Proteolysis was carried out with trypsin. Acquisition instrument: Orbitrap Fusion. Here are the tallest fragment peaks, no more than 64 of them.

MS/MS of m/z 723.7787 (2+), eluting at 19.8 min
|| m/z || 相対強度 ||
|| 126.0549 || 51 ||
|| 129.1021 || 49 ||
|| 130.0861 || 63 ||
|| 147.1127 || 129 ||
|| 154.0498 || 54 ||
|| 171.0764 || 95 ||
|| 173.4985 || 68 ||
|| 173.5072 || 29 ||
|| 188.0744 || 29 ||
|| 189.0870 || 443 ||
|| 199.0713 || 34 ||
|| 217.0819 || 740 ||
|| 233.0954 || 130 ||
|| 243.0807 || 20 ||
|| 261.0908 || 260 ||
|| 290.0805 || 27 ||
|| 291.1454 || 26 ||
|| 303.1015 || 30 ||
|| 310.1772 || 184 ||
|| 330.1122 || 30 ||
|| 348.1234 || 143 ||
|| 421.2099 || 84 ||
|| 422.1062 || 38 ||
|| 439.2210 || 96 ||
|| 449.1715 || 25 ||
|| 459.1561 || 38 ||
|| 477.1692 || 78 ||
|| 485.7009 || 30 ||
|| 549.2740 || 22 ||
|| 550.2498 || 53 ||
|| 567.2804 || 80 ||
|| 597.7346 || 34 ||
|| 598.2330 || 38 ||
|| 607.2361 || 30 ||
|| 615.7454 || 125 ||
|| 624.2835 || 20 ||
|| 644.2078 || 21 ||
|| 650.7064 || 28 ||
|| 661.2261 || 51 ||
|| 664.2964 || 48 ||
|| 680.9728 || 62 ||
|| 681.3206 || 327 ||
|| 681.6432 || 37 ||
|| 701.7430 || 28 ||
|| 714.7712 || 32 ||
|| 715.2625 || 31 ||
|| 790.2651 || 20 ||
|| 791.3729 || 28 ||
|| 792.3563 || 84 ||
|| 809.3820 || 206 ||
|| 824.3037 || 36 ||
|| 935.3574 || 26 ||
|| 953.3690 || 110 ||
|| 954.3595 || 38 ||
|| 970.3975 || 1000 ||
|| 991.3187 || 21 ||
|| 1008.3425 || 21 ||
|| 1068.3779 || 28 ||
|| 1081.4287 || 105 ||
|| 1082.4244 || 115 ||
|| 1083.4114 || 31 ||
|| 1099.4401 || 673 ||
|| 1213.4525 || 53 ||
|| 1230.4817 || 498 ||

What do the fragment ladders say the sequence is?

The precursor ion (m/z 723.7787, charge 2+) has a neutral mass of 1445.543 Da.

Here is the y series, read from the C-terminus and starting from water plus a proton (19.018):
y1 147.1127: +128.0949 = K
y2 310.1772: +163.0645 = Y
y3 439.2210: +129.0438 = E
y4 567.2804: +128.0594 = Q
y5 681.3206: +114.0402 = N
y6 809.3820: +128.0614 = Q
y7 970.3975: +161.0155 = C(+58.01)
y8 1099.4401: +129.0426 = E
y9 1230.4817: +131.0416 = M
MH+ - last y ion: 216.07 = maybe D + T, or E + S; order not shown

The b ladder begins at 1.007 (a proton) and is read from the N-terminus:
b2 217.0819: +216.0746 = maybe D + T, or E + S; order not shown
b3 348.1234: +131.0415 = M
b4 477.1692: +129.0458 = E
b? 1008.3425: +531.1733 = a stretch of undetermined residues
MH+ minus water minus the last b ion: 420.20 = a stretch of undetermined residues

Together the steps give [gap 216.0746]MEC(+58.01)QNQEYK, with each open stretch written as its mass.

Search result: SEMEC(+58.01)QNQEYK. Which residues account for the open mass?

216.0746 = SE (calculated 216.075)
Whole peptide: calculated 1445.544 Da, measured 1445.543.

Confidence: near certain, 99%
Peak identities: 970.3975 y(7), 217.0819 b(2), 1099.4401 y(8), 1230.4817 y(9), 189.0870 a(2), 681.3206 y(5), 261.0908 int(EM), 809.3820 y(6), 310.1772 y(2), 348.1234 b(3), 233.0954 int(EM-CO), 147.1127 y(1), 615.7454 y(9)++, 1082.4244 y(8)-NH3, 953.3690 y(7)-NH3, 1081.4287 y(8)-H2O, 439.2210 y(3), 421.2099 y(3)-H2O, 792.3563 y(6)-NH3, 567.2804 y(4), 477.1692 b(4), 130.0861 y(1)-NH3, 1213.4525 y(9)-NH3, 550.2498 y(4)-NH3, 129.1021 y(1)-H2O, 664.2964 y(5)-NH3, 459.1561 b(4)-H2O, 422.1062 int(MEC(+58.01)), 199.0713 b(2)-H2O, 714.7712 precursor-H2O++, 715.2625 precursor-NH3++, 330.1122 b(3)-H2O, 607.2361 y(9)-NH3++, 485.7009 y(7)++, 791.3729 y(6)-H2O, 290.0805 int(C(+58.01)Q), 449.1715 a(4), 549.2740 y(4)-H2O, 1008.3425 b(8), 991.3187 b(8)-NH3, 243.0807 int(EM-H2O)